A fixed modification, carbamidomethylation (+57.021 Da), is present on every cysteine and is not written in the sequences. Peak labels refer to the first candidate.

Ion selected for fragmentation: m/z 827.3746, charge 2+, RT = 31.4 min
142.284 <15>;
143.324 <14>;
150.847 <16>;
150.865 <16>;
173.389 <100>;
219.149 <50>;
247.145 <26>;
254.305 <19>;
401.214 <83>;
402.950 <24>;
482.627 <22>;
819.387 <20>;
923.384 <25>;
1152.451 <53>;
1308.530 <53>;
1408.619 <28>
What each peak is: 401.21 [y3]; 1152.45 [y9]; 1308.53 [y11]; 219.15 [a2]; 247.15 [b2]; 923.38 [y7]
Assignment: FVVGVNDDEYDPER (probable)
Modified residues: none | Chemical formula: C72H104N18O27 | Theoretical neutral mass: 1652.7318 Da | Precursor error: +1.7 ppm | Cleavages seen: 5 of 13 | Protein: Glyceraldehyde-3-phosphate dehydrogenase 2 (gap2, A0A0D8FX59) | Specificity: one end was not made by the enzyme | Residues whose order the peaks leave open: F1-V2, G4-V5, N6-D7, D8-D11, P12-R14

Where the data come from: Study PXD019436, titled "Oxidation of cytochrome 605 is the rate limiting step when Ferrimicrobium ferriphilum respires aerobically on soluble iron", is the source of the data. Biological source: Ferrimicrobium acidiphilum DSM 19497. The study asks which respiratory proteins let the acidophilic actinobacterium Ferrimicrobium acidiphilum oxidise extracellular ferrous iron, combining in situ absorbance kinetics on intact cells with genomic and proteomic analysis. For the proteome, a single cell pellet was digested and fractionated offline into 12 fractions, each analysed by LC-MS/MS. The sample: run type: fraction series; strain: DSM 19497; material: cells; fraction: basic reverse phase fraction 05. enzyme=trypsin. MS/MS on Orbitrap Fusion, fragmentation by HCD.